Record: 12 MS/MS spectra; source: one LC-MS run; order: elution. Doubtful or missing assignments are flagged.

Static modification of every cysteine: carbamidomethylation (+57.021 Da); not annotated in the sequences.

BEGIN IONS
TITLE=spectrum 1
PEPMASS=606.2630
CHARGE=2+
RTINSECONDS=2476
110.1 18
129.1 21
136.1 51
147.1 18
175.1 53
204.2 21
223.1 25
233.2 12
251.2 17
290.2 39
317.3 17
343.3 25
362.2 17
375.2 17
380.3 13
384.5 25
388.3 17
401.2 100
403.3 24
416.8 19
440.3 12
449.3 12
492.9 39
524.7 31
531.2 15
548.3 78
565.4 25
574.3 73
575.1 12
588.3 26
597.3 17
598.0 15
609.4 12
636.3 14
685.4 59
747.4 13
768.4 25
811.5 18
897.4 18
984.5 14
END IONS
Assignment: YSEM[Oxidation]HFPER [99%]
Mods: oxidation on M4
Precursor error: +3.1 ppm
Bond coverage: 7 of 8
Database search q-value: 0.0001
Assigned peaks: 175.1 -> y1 | 401.2 -> y3 | 548.3 -> y4 | 685.4 -> y5 | 343.3 -> y5^2+ | 416.8 -> y6^2+ | 524.7 -> y8^2+ | 251.2 -> b2 | 380.3 -> b3 | 811.5 -> b6 | 531.2 -> y4-NH3 | 233.2 -> b2-H2O | 362.2 -> b3-H2O | 223.1 -> a2 | 636.3 -> a5 | 597.3 -> precursor-H2O^2+ | 110.1 -> imm. H

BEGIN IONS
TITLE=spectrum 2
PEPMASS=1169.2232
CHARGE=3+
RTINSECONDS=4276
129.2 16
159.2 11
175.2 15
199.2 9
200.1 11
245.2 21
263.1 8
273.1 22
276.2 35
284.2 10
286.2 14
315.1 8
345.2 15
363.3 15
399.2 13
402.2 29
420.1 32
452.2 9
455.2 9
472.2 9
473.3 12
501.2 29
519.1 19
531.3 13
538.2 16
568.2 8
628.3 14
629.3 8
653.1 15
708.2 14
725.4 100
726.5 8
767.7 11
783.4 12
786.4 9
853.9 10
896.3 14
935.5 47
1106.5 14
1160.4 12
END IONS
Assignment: IINTQGRPM[Oxidation]CPDDEVWVADADGNPLPPGEIGR [90%]
Mods: oxidation on M9
Precursor error: +2.2 ppm
Bond coverage: 10 of 31
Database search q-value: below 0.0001
Assigned peaks: 175.2 -> y1 | 345.2 -> y3 | 531.3 -> y5 | 628.3 -> y6 | 725.4 -> y7 | 363.3 -> y7^2+ | 420.1 -> y8^2+ | 935.5 -> y9 | 1106.5 -> y11 | 1160.4 -> y22^2+ | 783.4 -> b7 | 199.2 -> a2 | 159.2 -> imm. W | 726.5 -> y7 M+1

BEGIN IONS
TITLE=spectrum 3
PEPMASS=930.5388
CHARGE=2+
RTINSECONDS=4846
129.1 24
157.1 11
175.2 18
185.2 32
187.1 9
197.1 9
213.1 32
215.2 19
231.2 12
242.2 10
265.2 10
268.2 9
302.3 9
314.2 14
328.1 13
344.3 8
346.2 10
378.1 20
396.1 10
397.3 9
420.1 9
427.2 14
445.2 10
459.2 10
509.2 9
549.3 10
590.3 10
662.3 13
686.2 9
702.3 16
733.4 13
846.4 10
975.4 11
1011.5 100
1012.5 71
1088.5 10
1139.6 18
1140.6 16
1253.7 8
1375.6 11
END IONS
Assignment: VLMTYLKPVLPTLSER [90%]
Mods: none
Precursor error: +2.2 ppm
Bond coverage: 7 of 15
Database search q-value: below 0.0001
Assigned peaks: 175.2 -> y1 | 702.3 -> y6 | 1011.5 -> y9 | 1139.6 -> y10 | 213.1 -> b2 | 344.3 -> b3 | 445.2 -> b4 | 157.1 -> y1-H2O | 427.2 -> b4-H2O | 590.3 -> b5-H2O | 185.2 -> a2 | 1012.5 -> y9 M+1 | 1140.6 -> y10 M+1

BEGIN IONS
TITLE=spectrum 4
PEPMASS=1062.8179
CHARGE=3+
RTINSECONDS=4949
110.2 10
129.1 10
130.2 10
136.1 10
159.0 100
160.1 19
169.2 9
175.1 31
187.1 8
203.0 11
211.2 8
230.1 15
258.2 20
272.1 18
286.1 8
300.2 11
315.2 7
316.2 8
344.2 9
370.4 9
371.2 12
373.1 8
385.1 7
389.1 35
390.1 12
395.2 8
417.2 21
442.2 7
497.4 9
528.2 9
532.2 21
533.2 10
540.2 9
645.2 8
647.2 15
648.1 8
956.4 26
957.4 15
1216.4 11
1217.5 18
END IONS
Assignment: MAWLATQENGDAADHEETPYPLVDDLER [90%]
Mods: none
Precursor error: +2.2 ppm
Bond coverage: 10 of 27
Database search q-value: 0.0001
Assigned peaks: 175.1 -> y1 | 417.2 -> y3 | 532.2 -> y4 | 647.2 -> y5 | 956.4 -> y8 | 1216.4 -> y10 | 203.0 -> b2 | 389.1 -> b3 | 1217.5 -> b11 | 645.2 -> b12^2+ | 286.1 -> y2-H2O | 315.2 -> y5-H2O^2+ | 371.2 -> b3-H2O | 110.2 -> imm. H | 136.1 -> imm. Y | 159.0 -> imm. W | 390.1 -> b3 M+1 | 533.2 -> y4 M+1 | 648.1 -> y5 M+1 | 957.4 -> y8 M+1

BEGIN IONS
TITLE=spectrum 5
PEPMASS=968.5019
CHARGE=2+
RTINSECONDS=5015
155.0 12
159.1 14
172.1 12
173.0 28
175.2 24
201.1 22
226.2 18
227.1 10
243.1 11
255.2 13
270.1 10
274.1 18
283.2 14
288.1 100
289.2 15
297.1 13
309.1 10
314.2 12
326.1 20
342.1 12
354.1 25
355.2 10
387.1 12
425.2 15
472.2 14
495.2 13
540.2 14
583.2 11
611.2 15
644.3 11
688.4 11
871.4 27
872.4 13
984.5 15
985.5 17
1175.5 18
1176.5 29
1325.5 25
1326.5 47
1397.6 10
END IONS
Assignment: WAGPGAAPEDIGGIVAADLR [90%]
Mods: none
Precursor error: +2.2 ppm
Bond coverage: 7 of 19
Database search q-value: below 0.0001
Assigned peaks: 175.2 -> y1 | 288.1 -> y2 | 644.3 -> y6 | 871.4 -> y9 | 984.5 -> y10 | 1325.5 -> y13 | 540.2 -> b6 | 611.2 -> b7 | 270.1 -> y2-H2O | 297.1 -> b3-H2O | 583.2 -> a7 | 872.4 -> y9 M+1

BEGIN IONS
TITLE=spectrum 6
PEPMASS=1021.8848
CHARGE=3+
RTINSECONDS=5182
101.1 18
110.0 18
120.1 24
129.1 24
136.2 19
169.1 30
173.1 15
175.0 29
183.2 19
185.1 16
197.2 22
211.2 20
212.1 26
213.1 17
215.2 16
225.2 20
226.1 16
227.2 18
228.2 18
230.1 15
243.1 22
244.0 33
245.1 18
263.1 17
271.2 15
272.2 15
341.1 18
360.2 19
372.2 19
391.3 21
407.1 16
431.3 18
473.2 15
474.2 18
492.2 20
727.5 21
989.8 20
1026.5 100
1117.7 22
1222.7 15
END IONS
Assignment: FDQTQPLPVYAVGGQVSHIPTTPALSALR [90%]
Mods: none
Precursor error: +4.5 ppm
Bond coverage: 7 of 28
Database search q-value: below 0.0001
Assigned peaks: 175.0 -> y1 | 727.5 -> y7 | 1117.7 -> y22^2+ | 1222.7 -> y24^2+ | 263.1 -> b2 | 391.3 -> b3 | 492.2 -> b4 | 341.1 -> y3-H2O | 474.2 -> b4-H2O | 1026.5 -> y10 or b9 | 110.0 -> imm. H | 120.1 -> imm. F | 136.2 -> imm. Y

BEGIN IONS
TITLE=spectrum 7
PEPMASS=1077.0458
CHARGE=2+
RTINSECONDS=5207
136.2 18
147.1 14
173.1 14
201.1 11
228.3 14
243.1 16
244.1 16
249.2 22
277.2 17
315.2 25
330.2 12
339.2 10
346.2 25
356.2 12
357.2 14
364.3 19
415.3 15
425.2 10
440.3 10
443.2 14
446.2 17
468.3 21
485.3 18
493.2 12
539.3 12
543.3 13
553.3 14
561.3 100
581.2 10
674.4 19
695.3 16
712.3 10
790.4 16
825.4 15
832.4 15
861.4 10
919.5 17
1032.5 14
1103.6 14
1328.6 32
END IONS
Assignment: IYSIELDSEALSSALPTTDK [90%]
Mods: none
Precursor error: -0.8 ppm
Bond coverage: 8 of 19
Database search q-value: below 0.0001
Assigned peaks: 147.1 -> y1 | 561.3 -> y5 | 674.4 -> y6 | 832.4 -> y8 | 919.5 -> y9 | 1103.6 -> y11 | 277.2 -> b2 | 364.3 -> b3 | 244.1 -> y2-H2O | 446.2 -> y4-H2O | 249.2 -> a2 | 346.2 -> b3-H2O or y3-NH3 | 543.3 -> y5-H2O or y11-H2O^2+ | 1032.5 -> y10 or b9-H2O | 136.2 -> imm. Y

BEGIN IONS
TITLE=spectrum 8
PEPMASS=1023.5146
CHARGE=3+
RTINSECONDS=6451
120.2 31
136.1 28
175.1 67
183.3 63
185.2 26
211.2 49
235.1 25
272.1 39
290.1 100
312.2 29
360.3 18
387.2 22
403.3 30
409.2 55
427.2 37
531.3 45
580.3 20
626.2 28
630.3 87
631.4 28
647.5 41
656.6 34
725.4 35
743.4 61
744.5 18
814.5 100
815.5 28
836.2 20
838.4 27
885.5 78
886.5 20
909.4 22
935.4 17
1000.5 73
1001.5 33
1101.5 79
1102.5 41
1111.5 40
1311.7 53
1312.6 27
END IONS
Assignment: SSDFPLPFDHEVLASDPLTDAAIVQLDR [90%]
Mods: none
Precursor error: +2.6 ppm
Bond coverage: 9 of 27
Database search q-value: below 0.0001
From protein: Uncharacterized protein (SPN3US_0070, G5DEG3)
Residues: 10-37
Assigned peaks: 403.3 -> y3 | 531.3 -> y4 | 630.3 -> y5 | 743.4 -> y6 | 814.5 -> y7 | 885.5 -> y8 | 1000.5 -> y9 | 1101.5 -> y10 | 1311.7 -> y12 | 725.4 -> y6-H2O | 175.1 -> y1 or b2 | 272.1 -> y2-H2O or b3-H2O | 290.1 -> y2 or b3 | 120.2 -> imm. F | 631.4 -> y5 M+1 | 744.5 -> y6 M+1 | 815.5 -> y7 M+1 | 886.5 -> y8 M+1 | 1001.5 -> y9 M+1 | 1102.5 -> y10 M+1 | 1312.6 -> y12 M+1

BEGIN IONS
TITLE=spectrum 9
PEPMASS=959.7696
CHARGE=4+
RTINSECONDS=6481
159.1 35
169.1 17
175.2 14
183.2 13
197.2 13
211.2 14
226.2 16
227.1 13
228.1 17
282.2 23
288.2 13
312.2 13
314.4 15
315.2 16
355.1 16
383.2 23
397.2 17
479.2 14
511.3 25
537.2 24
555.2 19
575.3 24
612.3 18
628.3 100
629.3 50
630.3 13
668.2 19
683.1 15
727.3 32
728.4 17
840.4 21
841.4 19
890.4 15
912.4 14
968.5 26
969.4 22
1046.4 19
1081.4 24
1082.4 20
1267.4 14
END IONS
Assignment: SVAGQHETTVAWPVWQTPLALPAGLGTVQLVPGGELR [90%]
Mods: none
Precursor error: +1.9 ppm
Bond coverage: 9 of 36
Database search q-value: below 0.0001
Assigned peaks: 288.2 -> y2 | 628.3 -> y6 | 727.3 -> y7 | 840.4 -> y8 | 968.5 -> y9 | 315.2 -> b4 | 355.1 -> b7^2+ | 1081.4 -> b11 | 1267.4 -> b12 | 169.1 -> b2-H2O | 159.1 -> imm. W | 629.3 -> y6 M+1 | 728.4 -> y7 M+1 | 1082.4 -> b11 M+1

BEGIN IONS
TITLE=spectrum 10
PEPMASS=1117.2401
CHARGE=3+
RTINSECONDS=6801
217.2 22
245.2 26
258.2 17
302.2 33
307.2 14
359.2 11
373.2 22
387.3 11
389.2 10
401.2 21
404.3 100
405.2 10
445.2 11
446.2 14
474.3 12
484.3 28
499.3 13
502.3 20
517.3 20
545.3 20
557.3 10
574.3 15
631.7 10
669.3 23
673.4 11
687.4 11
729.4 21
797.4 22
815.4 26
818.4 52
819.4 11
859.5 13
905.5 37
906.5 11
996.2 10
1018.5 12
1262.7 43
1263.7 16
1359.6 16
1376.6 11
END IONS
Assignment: GTGTEAGIQPQYGVPFGVTLNPFLSPFGLPCK [90%]
Mods: only the fixed ones
Precursor error: +3.9 ppm
Bond coverage: 11 of 31
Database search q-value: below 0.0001
Assigned peaks: 307.2 -> y2 | 404.3 -> y3 | 818.4 -> y7 | 905.5 -> y8 | 1018.5 -> y9 | 1262.7 -> y11 | 1376.6 -> y12 | 996.2 -> y18^2+ | 446.2 -> b5 | 687.4 -> b8 | 815.4 -> b9 | 1359.6 -> b14 | 669.3 -> b8-H2O | 797.4 -> b9-H2O | 499.3 -> y4-H2O or b6-H2O | 517.3 -> y4 or b6 | 557.3 -> y5-NH3 or b7-NH3 | 574.3 -> b7 or y5 | 405.2 -> y3 M+1 | 819.4 -> y7 M+1 | 906.5 -> y8 M+1 | 1263.7 -> y11 M+1

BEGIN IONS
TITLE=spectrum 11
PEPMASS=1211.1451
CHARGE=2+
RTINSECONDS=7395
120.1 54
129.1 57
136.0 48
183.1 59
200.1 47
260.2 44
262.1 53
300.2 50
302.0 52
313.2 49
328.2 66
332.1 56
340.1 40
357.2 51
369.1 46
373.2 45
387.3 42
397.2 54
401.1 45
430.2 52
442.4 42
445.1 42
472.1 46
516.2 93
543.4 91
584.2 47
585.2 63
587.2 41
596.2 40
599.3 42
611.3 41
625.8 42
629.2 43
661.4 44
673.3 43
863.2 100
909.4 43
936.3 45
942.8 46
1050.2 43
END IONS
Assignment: AITDDIASLSSVAQIDYDGIILK [90%]
Mods: none
Precursor error: +2.9 ppm
Bond coverage: 6 of 22
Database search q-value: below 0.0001
Assigned peaks: 260.2 -> y2 | 373.2 -> y3 | 543.4 -> y5 | 401.1 -> b4 | 516.2 -> b5 | 629.2 -> b6 | 611.3 -> b6-H2O | 136.0 -> imm. Y

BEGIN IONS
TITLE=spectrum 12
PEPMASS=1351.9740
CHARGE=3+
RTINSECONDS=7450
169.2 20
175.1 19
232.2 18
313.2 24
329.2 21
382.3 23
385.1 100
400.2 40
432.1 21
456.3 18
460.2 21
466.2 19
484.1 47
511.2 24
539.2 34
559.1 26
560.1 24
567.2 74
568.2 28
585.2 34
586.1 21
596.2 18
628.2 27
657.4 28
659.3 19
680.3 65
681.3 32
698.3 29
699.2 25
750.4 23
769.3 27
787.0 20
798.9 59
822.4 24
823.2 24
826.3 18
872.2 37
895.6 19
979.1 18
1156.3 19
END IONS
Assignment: APMM[Oxidation]QTADGQIEESYSISAGLDFPSVGPQHAYLNSIGR [35%] or APM[Oxidation]MQTADGQIEESYSISAGLDFPSVGPQHAYLNSIGR [25%] or none of these [40%]
Assigned peaks (top candidate): 175.1 -> y1 | 232.2 -> y2 | 432.1 -> y4 | 659.3 -> y6 | 822.4 -> y7 | 798.9 -> y15^2+ | 872.2 -> y16^2+ | 169.2 -> b2 | 460.2 -> b9^2+

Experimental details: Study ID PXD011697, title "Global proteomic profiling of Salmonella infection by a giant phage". Derived from Salmonella phage SPN3US. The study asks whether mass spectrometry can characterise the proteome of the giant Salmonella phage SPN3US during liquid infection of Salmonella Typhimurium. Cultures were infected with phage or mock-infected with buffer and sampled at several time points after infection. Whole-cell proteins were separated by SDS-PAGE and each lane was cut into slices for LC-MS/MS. Recorded for this sample: material: cells; medium: M9CA medium with glucose. For digestion, trypsin was used. Measured on Orbitrap Fusion Lumos. Low-resolution MS/MS; allow 0.5 m/z on fragment masses.